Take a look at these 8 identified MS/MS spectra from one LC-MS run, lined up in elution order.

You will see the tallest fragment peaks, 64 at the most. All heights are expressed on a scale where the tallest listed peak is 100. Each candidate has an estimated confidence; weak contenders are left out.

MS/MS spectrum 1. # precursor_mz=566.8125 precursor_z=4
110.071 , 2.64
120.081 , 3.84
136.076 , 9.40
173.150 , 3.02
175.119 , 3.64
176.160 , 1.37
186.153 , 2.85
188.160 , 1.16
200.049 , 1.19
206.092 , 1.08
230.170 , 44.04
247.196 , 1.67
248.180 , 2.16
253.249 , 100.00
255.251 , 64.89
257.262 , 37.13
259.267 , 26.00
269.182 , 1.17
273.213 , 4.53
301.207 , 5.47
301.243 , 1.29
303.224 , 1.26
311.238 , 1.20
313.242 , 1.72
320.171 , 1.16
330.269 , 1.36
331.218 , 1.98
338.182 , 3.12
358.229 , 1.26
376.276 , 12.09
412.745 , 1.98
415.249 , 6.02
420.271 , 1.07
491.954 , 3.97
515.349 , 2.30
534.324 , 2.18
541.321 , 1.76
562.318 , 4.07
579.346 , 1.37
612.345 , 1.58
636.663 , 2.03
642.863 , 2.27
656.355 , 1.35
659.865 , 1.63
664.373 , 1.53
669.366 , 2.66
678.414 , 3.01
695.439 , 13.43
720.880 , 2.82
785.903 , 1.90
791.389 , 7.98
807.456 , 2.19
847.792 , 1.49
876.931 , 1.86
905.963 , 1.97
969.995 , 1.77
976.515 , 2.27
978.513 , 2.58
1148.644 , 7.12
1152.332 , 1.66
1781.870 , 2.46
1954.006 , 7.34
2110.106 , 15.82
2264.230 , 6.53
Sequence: [TMT6plex]-ANFNDK[TMT6plex]YEEYRK[TMT6plex]
Match confidence: 99%
Calculated mass: 2263.2206 Da | Precursor error: +0.1 ppm
Peak labels: 120.081 is imm. F, 136.076 is imm. Y, 230.170 is tag ion, 273.213 is a1, 301.207 is b1, 376.276 is y1, 412.745 is y4^2, 415.249 is b2, 491.954 is y7^3, 515.349 is y2-NH3, 534.324 is a3, 562.318 is b3, 656.355 is b7^2, 678.414 is y3-NH3, 695.439 is y3, 720.880 is b8^2, 791.389 is b5, 807.456 is y4-NH3, 1148.644 is b6, 2264.230 is prec

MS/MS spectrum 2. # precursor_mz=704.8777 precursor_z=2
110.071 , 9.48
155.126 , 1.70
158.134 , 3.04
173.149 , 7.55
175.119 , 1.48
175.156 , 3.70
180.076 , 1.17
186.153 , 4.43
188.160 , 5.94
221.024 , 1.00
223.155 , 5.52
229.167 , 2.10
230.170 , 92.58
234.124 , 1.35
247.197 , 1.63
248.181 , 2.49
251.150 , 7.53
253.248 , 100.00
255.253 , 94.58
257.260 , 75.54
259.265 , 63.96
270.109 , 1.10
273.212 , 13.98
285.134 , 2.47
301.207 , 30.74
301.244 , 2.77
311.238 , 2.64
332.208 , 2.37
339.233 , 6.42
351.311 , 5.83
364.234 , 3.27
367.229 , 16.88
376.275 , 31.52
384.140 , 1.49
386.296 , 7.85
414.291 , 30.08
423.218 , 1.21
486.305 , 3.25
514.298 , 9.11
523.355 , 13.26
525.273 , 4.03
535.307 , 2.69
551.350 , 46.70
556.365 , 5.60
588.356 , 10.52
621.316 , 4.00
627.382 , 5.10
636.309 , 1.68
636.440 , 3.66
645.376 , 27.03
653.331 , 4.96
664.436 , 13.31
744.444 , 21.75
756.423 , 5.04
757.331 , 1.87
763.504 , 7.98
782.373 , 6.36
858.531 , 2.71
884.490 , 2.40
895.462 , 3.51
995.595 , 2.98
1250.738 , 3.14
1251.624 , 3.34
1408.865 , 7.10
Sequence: [+229.1629]-HFIEQC[+45.9877]K[+229.1629]
Match confidence: 90%
Peak labels: 110.071 is imm. H, 230.170 is tag ion, 339.233 is a1, 367.229 is b1, 376.275 is y1, 486.305 is a2, 514.298 is b2, 525.273 is y2, 627.382 is b3, 636.309 is y3-NH3, 653.331 is y3, 756.423 is b4, 782.373 is y4, 884.490 is b5, 895.462 is y5
Likely co-fragmented peptide: [TMT6plex]-ALHIVGPDK[TMT6plex], charge 2, m/z 704.44; its peaks: 414.291 is b2, 551.350 is b3, 588.356 is y3, 645.376 is y4, 664.436 is b4, 744.444 is y5, 763.504 is b5

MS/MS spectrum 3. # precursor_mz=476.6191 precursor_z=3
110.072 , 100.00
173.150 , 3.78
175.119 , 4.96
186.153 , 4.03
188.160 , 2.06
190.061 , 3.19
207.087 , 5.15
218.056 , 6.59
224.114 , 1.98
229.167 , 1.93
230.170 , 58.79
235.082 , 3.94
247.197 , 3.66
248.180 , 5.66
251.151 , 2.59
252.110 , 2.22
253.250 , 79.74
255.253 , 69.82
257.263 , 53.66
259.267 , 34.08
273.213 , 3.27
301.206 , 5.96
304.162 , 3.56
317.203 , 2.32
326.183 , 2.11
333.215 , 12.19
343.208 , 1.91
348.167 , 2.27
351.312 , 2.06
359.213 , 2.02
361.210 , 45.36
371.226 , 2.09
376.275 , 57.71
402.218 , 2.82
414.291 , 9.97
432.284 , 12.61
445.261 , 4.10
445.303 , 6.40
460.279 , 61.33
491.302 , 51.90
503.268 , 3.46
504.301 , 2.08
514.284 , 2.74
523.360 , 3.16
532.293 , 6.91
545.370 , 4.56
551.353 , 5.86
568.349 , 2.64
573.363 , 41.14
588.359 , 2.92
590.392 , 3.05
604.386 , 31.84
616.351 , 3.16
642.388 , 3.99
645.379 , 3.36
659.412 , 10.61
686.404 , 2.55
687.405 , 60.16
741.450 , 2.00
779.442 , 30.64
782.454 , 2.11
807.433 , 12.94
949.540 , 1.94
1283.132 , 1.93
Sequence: [TMT6plex]-MVINHLDK[TMT6plex]
Match confidence: 99%
Calculated mass: 1426.8372 Da | Precursor error: -1.2 ppm
Peak labels: 110.072 is imm. H, 224.114 is int(NH-CO), 230.170 is tag ion, 251.151 is int(HL), 252.110 is int(NH), 333.215 is a1, 361.210 is b1, 371.226 is y4^2, 376.275 is y1, 432.284 is a2, 460.279 is b2, 491.302 is y2, 545.370 is a3, 573.363 is b3, 604.386 is y3, 659.412 is a4, 687.405 is b4, 741.450 is y4, 807.433 is b5-NH3

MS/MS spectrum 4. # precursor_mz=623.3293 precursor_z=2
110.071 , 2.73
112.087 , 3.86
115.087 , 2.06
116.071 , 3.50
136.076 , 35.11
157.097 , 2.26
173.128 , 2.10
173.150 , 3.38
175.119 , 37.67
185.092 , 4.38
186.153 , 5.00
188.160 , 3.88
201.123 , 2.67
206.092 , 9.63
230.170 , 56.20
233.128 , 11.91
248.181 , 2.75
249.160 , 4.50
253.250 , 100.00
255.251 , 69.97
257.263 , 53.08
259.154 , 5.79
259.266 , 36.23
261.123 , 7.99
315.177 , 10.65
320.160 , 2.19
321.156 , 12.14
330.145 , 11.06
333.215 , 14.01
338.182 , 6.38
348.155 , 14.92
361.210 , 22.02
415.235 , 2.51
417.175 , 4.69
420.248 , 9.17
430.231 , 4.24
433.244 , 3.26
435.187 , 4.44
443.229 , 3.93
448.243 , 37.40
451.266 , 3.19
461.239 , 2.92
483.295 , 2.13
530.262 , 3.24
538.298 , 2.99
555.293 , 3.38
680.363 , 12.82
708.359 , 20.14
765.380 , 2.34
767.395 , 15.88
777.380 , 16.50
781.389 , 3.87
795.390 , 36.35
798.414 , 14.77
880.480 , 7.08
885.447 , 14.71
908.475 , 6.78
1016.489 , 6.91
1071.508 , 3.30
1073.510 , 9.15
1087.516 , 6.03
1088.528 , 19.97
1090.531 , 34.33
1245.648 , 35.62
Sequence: [TMT6plex]-MSPYSLYR
Match confidence: 99%
Calculated mass: 1244.6426 Da | Precursor error: +1.1 ppm
Peak labels: 112.087 is imm. R-NH3, 136.076 is imm. Y, 175.119 is y1, 230.170 is tag ion, 321.156 is y2-NH3, 330.145 is int(SPY-H2O), 333.215 is a1, 338.182 is y2, 348.155 is int(SPY), 361.210 is b1, 420.248 is a2, 430.231 is b2-H2O, 435.187 is int(SPYS), 443.229 is y7^2, 448.243 is b2, 451.266 is y3, 461.239 is int(PYSL), 538.298 is y4, 680.363 is a4, 708.359 is b4, 767.395 is a5, 777.380 is b5-H2O, 781.389 is y6-NH3, 795.390 is b5, 798.414 is y6, 880.480 is a6, 885.447 is y7, 908.475 is b6, 1245.648 is prec

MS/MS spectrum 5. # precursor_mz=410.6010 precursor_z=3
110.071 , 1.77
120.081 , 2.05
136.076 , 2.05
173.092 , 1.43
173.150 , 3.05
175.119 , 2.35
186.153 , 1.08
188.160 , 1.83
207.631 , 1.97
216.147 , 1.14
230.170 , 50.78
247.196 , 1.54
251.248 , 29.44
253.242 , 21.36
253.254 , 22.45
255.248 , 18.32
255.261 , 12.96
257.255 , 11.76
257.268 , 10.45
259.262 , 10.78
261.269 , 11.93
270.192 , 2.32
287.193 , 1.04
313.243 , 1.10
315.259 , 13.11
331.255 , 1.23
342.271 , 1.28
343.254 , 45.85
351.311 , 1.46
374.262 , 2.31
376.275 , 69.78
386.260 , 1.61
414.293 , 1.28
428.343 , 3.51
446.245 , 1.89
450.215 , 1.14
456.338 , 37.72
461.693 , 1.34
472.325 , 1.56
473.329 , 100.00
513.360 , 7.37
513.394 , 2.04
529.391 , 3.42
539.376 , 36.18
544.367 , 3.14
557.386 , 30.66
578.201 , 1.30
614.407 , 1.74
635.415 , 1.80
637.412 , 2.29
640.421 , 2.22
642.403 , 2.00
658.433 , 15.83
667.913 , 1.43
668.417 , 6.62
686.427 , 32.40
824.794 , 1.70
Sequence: [TMT6plex]-LLTEAPK[TMT6plex]
Match confidence: 99%
Calculated mass: 1228.7797 Da | Precursor error: +1.2 ppm
Peak labels: 230.170 is tag ion, 315.259 is a1, 343.254 is b1, 376.275 is y1, 428.343 is a2, 456.338 is b2, 473.329 is y2, 529.391 is a3, 539.376 is b3-H2O, 544.367 is y3, 557.386 is b3, 658.433 is a4, 668.417 is b4-H2O, 686.427 is b4

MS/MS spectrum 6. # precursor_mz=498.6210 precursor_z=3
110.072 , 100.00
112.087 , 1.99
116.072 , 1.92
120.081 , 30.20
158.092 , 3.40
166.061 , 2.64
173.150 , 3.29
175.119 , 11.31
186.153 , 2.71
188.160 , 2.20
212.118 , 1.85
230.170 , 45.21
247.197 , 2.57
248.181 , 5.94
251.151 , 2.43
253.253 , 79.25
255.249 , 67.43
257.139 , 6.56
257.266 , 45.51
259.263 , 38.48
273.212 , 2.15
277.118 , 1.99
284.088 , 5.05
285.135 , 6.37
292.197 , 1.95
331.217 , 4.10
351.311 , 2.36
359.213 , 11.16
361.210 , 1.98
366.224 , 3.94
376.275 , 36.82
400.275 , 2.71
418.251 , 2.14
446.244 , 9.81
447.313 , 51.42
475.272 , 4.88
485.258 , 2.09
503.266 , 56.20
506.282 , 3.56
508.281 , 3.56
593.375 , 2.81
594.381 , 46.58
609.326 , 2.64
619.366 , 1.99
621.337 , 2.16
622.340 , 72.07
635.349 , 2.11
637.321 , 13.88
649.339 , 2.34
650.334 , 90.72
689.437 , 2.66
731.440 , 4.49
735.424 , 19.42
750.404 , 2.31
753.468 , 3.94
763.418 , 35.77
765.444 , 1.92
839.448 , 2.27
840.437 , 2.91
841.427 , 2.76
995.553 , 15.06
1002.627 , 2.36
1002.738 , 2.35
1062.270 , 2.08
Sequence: [TMT6plex]-ESGFLHFAK[TMT6plex]
Match confidence: 99%
Calculated mass: 1492.8444 Da | Precursor error: -2.2 ppm
Peak labels: 110.072 is imm. H, 120.081 is imm. F, 230.170 is tag ion, 251.151 is int(LH), 257.139 is int(HF-CO), 285.135 is int(HF), 331.217 is a1, 359.213 is b1, 366.224 is y4^2, 376.275 is y1, 418.251 is a2, 446.244 is b2, 447.313 is y2, 475.272 is a3, 485.258 is b3-H2O, 503.266 is b3, 594.381 is y3, 622.340 is a4, 650.334 is b4, 731.440 is y4, 735.424 is a5, 763.418 is b5

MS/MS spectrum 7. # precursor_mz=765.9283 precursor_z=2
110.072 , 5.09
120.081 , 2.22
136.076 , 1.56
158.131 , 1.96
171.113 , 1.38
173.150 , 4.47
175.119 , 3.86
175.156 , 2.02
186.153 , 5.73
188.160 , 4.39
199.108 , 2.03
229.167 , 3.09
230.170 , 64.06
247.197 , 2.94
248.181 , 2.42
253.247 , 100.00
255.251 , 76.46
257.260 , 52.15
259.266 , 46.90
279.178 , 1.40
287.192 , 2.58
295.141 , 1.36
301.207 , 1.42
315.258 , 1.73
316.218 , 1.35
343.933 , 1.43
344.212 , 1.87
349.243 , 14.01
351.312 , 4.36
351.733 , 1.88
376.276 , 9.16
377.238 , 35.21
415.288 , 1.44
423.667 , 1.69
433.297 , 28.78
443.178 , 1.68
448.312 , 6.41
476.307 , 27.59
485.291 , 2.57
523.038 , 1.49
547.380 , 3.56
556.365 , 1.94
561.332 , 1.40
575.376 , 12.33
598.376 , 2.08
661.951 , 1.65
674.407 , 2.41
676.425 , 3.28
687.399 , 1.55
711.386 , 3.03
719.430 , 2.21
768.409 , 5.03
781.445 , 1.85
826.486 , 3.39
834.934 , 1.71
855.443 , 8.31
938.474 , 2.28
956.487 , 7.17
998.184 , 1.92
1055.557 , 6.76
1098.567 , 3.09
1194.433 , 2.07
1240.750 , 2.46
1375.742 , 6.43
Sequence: [TMT6plex]-FVVTSGYDGK[TMT6plex]
Match confidence: 90%
Calculated mass: 1529.8495 Da | Precursor error: -4.9 ppm
Peak labels: 120.081 is imm. F, 136.076 is imm. Y, 230.170 is tag ion, 349.243 is a1, 376.276 is y1, 377.238 is b1, 415.288 is y2-H2O, 433.297 is y2, 448.312 is a2, 476.307 is b2, 547.380 is a3, 575.376 is b3, 676.425 is b4, 711.386 is y4, 768.409 is y5, 855.443 is y6, 938.474 is y7-H2O, 956.487 is y7, 1055.557 is y8, 1098.567 is b8

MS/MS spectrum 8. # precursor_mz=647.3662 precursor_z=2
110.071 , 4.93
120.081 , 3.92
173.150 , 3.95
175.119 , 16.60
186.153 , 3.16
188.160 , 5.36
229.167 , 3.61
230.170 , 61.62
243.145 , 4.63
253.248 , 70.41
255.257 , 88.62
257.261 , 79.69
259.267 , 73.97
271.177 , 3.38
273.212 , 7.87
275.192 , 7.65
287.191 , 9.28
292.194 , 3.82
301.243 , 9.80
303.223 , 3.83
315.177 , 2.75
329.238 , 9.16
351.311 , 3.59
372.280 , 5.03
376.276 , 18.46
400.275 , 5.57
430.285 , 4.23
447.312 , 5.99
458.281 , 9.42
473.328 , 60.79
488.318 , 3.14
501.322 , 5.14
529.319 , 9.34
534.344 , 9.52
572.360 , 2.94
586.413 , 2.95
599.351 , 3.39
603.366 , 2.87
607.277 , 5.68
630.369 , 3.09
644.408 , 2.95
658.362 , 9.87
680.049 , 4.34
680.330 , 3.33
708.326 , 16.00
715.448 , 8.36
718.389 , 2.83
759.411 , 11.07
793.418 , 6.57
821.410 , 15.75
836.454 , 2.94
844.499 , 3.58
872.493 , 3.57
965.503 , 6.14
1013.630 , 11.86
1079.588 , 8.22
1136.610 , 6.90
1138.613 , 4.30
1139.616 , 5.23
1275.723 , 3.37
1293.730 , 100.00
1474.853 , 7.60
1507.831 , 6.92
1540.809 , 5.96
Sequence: [+229.1629]-VEC[+45.9877]TIPK[+229.1629]
Match confidence: 90%
Peak labels: 230.170 is tag ion, 301.243 is a1, 329.238 is b1, 376.276 is y1, 430.285 is a2, 458.281 is b2, 473.328 is y2, 586.413 is y3, 607.277 is b3, 680.330 is a4, 708.326 is b4, 793.418 is a5, 821.410 is b5, 836.454 is y5, 965.503 is y6, 1293.730 is prec

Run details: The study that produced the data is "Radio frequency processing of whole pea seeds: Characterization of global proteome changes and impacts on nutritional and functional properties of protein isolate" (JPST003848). The sample was obtained from Lathyrus oleraceus subsp. oleraceus. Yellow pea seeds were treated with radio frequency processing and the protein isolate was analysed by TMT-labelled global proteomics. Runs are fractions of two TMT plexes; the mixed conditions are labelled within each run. Conditions of this sample: material: seed protein isolate. Proteolysis: trypsin. MS used: Q Exactive.